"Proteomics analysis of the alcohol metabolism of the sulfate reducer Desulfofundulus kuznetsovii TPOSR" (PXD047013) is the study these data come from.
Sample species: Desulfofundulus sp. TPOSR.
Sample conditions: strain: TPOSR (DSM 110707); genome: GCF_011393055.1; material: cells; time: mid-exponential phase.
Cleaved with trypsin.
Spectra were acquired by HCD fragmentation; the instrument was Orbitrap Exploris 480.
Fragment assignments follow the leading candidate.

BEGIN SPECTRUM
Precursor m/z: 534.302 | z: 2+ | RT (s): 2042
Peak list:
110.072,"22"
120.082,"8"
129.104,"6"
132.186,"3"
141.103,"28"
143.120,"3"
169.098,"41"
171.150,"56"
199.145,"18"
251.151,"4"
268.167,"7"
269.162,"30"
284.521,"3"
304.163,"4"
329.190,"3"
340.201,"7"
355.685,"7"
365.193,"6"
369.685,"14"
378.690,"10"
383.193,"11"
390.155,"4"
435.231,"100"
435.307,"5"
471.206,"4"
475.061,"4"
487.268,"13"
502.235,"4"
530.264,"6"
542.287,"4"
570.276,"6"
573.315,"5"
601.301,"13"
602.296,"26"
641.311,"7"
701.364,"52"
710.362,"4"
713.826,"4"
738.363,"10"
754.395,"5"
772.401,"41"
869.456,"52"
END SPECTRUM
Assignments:
m/z 269.162: y2
m/z 340.201: y3
m/z 487.268: y4
m/z 602.296: y5
m/z 701.364: y6
m/z 772.401: y7
m/z 869.456: y8
m/z 435.231: y8(2+)
m/z 199.145: b2
m/z 251.151: y2-H2O
m/z 754.395: y7-H2O
m/z 171.150: a2
m/z 141.103: internal PA-CO
m/z 169.098: internal PA
m/z 268.167: internal VPA
m/z 383.193: internal PAVD
m/z 530.264: internal PAVDF
m/z 601.301: internal PAVDFA
m/z 110.072: immonium H
m/z 120.082: immonium F
Rank 1: VVPAVDFAHL
Conf.: 99%
Mods: none | Bonds covered: 7 of 9 | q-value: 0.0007 | Neutral mass: 1066.589 Da | Peptide ends: one end was not made by the enzyme | Order not shown by the fragments: H9-L10